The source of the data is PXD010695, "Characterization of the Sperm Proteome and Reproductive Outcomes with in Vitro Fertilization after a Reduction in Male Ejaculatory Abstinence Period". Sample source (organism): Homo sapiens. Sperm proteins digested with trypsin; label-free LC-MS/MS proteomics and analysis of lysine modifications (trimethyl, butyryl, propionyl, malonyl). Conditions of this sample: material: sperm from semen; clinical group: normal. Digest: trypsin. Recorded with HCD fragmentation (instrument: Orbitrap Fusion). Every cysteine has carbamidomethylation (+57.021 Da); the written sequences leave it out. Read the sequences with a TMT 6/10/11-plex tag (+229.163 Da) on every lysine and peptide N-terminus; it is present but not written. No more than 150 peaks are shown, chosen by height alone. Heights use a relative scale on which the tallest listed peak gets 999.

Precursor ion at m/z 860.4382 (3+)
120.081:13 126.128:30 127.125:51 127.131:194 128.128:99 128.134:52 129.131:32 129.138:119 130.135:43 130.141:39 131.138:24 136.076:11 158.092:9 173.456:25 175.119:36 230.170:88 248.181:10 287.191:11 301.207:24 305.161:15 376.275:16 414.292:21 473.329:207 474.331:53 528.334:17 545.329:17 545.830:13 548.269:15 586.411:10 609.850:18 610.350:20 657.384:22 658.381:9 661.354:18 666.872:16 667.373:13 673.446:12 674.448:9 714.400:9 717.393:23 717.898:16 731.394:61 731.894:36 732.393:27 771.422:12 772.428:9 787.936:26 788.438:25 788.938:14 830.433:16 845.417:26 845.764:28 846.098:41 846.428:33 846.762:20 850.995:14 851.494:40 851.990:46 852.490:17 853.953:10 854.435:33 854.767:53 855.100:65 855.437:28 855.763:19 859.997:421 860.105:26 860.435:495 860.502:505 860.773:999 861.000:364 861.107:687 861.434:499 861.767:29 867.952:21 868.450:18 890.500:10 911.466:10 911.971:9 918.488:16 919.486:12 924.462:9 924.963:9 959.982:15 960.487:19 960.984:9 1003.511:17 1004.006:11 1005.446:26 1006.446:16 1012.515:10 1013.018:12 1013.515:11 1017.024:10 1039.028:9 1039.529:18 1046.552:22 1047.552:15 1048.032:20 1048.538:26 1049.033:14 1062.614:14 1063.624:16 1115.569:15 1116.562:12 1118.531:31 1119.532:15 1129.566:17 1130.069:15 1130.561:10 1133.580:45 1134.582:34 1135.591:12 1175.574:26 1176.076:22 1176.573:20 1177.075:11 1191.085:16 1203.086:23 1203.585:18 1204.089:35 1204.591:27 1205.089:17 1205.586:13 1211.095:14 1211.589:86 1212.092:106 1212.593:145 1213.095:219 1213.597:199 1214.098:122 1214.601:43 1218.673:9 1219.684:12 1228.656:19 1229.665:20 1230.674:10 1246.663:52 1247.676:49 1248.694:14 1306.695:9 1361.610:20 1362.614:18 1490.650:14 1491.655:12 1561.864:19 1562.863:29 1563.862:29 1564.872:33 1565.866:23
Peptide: GTCIAKENELCSTTAYFR (prob. 99%)
Modified residues: only the fixed ones
Formula: C105[13C]8H181N27[15N]2O35S2
Intensity explained: 48%
Cleavages seen: 15 of 17
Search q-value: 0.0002
From protein: Prostate and testis expressed protein 4 (PATE4, P0C8F1)
Protein positions: 41-58
Residues the ladder does not order: T2-C3
Annotation:
175.119 y1
845.417 y7
1005.446 y8
1118.531 y9
1361.610 y11
1490.650 y12
924.462 y13^2
959.982 y14^2
287.191 b1
548.269 b3
661.354 b4
545.329 b6^2
609.850 b7^2
666.872 b8^2
731.394 b9^2
787.936 b10^2
867.952 b11^2
911.466 b12^2
1012.515 b14^2
1048.032 b15^2
1129.566 b16^2
158.092 y1-NH3
305.161 y2-NH3
1003.511 b14-H2O^2
1039.028 b15-H2O^2
1039.529 b15-NH3^2
854.435 prec-H2O^3
860.435 prec^3
120.081 imm. F
136.076 imm. Y
230.170 tag ion
126.128 tag reporter
127.125 tag reporter
127.131 tag reporter
128.128 tag reporter
128.134 tag reporter
129.131 tag reporter
129.138 tag reporter
130.135 tag reporter
130.141 tag reporter
131.138 tag reporter
545.830 b6^2 13C
610.350 b7^2 13C
667.373 b8^2 13C
731.894 b9^2 13C
732.393 b9^2 13C2
788.438 b10^2 13C
788.938 b10^2 13C2
854.767 prec-H2O^3 13C
855.100 prec-H2O^3 13C2
855.437 prec-H2O^3 13C3
860.773 prec^3 13C
861.107 prec^3 13C2
868.450 b11^2 13C
911.971 b12^2 13C
924.963 y13^2 13C
960.487 y14^2 13C
960.984 y14^2 13C2
1004.006 b14-H2O^2 13C
1006.446 y8 13C
1013.018 b14^2 13C
1013.515 b14^2 13C2
1048.538 b15^2 13C
1049.033 b15^2 13C2
1119.532 y9 13C
1130.069 b16^2 13C
1362.614 y11 13C
1491.655 y12 13C